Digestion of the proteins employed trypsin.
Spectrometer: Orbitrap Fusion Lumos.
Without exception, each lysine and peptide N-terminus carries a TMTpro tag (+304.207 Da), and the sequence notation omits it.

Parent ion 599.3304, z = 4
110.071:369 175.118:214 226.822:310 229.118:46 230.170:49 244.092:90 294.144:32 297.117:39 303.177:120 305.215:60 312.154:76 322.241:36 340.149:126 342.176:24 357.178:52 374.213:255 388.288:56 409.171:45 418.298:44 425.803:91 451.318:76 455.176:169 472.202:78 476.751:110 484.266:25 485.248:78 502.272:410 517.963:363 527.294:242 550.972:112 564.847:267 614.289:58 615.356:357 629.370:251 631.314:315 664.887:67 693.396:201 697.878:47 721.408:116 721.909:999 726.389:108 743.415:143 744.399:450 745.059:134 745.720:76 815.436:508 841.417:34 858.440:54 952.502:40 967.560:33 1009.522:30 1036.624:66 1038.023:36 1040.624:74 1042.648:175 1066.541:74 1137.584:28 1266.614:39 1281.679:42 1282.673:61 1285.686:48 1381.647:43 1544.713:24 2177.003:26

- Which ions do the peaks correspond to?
  175.118	y1
631.314	y5
744.399	y6
815.436	y7
952.502	y8
476.751	y8^2
1009.522	y9
1066.541	y10
1137.584	y11
1266.614	y12
1381.647	y13
1544.713	y14
418.298	b1
425.803	b2^2
564.847	b4^2
629.370	b5^2
664.887	b6^2
693.396	b7^2
721.909	b8^2
527.294	b9^3
550.972	b10^3
614.289	y5-NH3
726.389	y6-H2O
229.118	ID internal
342.176	INN internal
110.071	imm H
305.215	tag ion

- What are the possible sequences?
  LKYDEAGGHAINNIDR (prob. 0.99)

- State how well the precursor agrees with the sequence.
  The calculated m/z equals 599.3310; accordingly, the error equals -1.0 ppm.

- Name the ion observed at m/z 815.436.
  The annotation at m/z 815.436 is y7, which stands for the last 7 residues (AINNIDR), charge 1+.

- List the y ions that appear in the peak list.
  y1, y5, y6, y7, y8, y9, y10, y11, y12, y13 and y14.